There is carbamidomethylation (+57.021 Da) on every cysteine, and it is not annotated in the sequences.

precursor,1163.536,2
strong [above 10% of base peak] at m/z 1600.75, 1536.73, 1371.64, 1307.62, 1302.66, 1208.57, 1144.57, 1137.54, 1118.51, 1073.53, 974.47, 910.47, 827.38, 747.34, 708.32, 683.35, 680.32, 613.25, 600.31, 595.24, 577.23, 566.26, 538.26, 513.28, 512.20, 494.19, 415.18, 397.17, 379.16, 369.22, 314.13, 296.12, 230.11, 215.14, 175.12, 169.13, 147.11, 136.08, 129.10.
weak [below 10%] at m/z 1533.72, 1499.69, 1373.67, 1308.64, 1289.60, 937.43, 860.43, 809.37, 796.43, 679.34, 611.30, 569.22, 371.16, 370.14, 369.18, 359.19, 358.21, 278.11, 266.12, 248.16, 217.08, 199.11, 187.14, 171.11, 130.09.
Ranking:
1. [-17.0265]-QSPTDTITQYAYNLM[+15.9949]SHQTK, 0.99
Modified residues: cyclisation to pyroglutamate on the N-terminus and oxidation on M15
Formula: C100H152N26O36S
Theoretical neutral mass: 2325.0583 Da
Intensity explained: 79%
Backbone bonds with an ion: 16 of 19
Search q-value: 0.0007
Measured neutral mass: 2325.057 Da
Peaks accounted for:
129.10 → y1-H2O
130.09 → y1-NH3
136.08 → immonium Y
147.11 → y1
171.11 → internal PT-CO
187.14 → internal TI-CO
199.11 → internal PT
215.14 → internal TI
217.08 → internal TD
230.11 → internal TQ
248.16 → y2
266.12 → internal HQ
278.11 → b3-H2O
296.12 → b3
314.13 → internal PTD
358.21 → y3-H2O
359.19 → y3-NH3
369.18 → a4
379.16 → b4-H2O
397.17 → b4
415.18 → internal PTDT
494.19 → b5-H2O
512.20 → b5
513.28 → y4
595.24 → b6-H2O
600.31 → y5
613.25 → b6
683.35 → y6-CH4SO
708.32 → b7-H2O
747.34 → y6
796.43 → y7-CH4SO
809.37 → b8-H2O
827.38 → b8
860.43 → y7
910.47 → y8-CH4SO
937.43 → b9-H2O
974.47 → y8
1118.51 → b10
1137.54 → y9
1144.57 → y10-CH4SO
1208.57 → y10
1371.64 → y11
1499.69 → y12
1600.75 → y13

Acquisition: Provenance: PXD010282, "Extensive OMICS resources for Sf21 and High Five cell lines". Organisms in this study: Spodoptera frugiperda and Trichoplusia ni. Experimental condition: strain: Sf21; material: cells; extract: tryptic peptides, high pH reversed-phase prefractionated; method: MaxQuant Andromeda peak list, HCD FTMS. The peptides result from digestion with trypsin. Processing: isotope clusters collapsed and converted to charge 1; other peaks left as measured.